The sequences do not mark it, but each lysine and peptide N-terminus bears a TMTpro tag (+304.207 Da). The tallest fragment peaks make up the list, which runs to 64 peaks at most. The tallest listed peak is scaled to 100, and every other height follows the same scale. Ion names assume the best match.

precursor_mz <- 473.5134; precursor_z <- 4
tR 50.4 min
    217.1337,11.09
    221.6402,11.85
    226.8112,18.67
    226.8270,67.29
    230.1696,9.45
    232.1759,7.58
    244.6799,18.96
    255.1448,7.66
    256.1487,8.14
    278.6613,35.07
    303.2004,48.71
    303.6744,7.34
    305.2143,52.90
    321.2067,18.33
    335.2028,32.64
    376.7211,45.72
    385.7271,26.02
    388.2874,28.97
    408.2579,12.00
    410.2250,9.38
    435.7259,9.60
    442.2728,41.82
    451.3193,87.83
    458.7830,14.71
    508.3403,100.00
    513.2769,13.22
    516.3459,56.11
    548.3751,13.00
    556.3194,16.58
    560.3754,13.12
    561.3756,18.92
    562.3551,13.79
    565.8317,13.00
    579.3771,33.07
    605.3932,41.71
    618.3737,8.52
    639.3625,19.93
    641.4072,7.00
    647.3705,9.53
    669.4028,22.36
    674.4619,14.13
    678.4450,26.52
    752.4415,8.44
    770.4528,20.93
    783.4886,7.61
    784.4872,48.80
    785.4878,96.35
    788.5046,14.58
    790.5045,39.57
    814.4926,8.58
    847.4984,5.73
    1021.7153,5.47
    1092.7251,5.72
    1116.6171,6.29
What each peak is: 221.64 = b1++; 278.66 = b2++; 303.20 = y3++; 305.21 = intact tag; 335.20 = b3++; 376.72 = b4-H2O++; 385.73 = b4++; 442.27 = b1; 451.32 = y1; 508.34 = y2; 513.28 = b6-H2O++; 556.32 = b2; 605.39 = y3; 641.41 = a3; 669.40 = b3; 752.44 = b4-H2O; 770.45 = b4
Possible peptides:
1) HNLTWSDQPGK | confident, 99%
Modified residues: only the fixed ones
Calculated monoisotopic mass: 1890.0245 Da
Precursor error: +0.0 ppm
Protein: Putative solute-binding periplasmic protein of ABC transport (ssuA, Q6MJM3)
Residues: 164-174
Neutral mass: 1890.024 Da

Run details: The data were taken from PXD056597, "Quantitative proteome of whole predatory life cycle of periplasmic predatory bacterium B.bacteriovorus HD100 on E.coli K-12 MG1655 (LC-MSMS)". Organism: Bdellovibrio bacteriovorus HD100. Sample conditions: strain: HD100 and K-12 MG1655; material: cell pellet; genotype: wild type; medium: Ca/HEPES buffer. Cleaved with trypsin. Acquisition was done on Orbitrap Fusion Lumos.